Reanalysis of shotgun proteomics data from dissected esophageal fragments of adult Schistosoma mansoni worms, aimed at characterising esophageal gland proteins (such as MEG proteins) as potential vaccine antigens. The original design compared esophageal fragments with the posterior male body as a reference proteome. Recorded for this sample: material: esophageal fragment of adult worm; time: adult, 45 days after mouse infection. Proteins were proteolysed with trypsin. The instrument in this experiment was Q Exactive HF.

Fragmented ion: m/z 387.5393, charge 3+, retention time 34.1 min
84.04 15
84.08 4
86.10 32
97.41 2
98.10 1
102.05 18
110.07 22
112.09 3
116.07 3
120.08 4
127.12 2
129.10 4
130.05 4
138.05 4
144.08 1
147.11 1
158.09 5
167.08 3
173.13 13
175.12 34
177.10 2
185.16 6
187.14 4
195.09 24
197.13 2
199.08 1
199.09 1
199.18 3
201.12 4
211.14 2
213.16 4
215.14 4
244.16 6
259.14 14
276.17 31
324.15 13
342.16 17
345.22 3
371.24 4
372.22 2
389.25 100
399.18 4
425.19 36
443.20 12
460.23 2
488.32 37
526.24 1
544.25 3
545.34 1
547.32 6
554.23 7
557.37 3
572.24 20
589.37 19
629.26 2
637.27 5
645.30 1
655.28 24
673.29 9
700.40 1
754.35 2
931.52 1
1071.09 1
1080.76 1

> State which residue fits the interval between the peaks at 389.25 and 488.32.
The distance between the peaks is 99.07, which fits the residue mass of valine (V), 99.07.

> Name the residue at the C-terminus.
R, that is, arginine.

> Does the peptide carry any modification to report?
None.

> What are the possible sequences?
1. HGFTETVITR [0.99]

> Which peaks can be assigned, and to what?
84.04 → imm E-H2O
86.10 → imm L/I
102.05 → imm E
110.07 → imm H
112.09 → imm R-NH3
120.08 → imm F
158.09 → y1-NH3
173.13 → internal TV-CO
175.12 → y1
185.16 → internal VI-CO
187.14 → internal IT-CO
195.09 → b2
197.13 → internal IT-H2O
201.12 → internal TV
213.16 → internal VI
215.14 → internal IT
259.14 → y2-NH3
276.17 → y2
324.15 → b3-H2O
342.16 → b3
371.24 → y3-H2O
372.22 → y3-NH3
389.25 → y3
425.19 → b4-H2O
443.20 → b4
488.32 → y4
544.25 → a5
554.23 → b5-H2O
572.24 → b5
589.37 → y5
645.30 → a6
655.28 → b6-H2O
673.29 → b6
700.40 → y6-H2O
754.35 → b7-H2O

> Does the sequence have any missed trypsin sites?
No missed cleavages.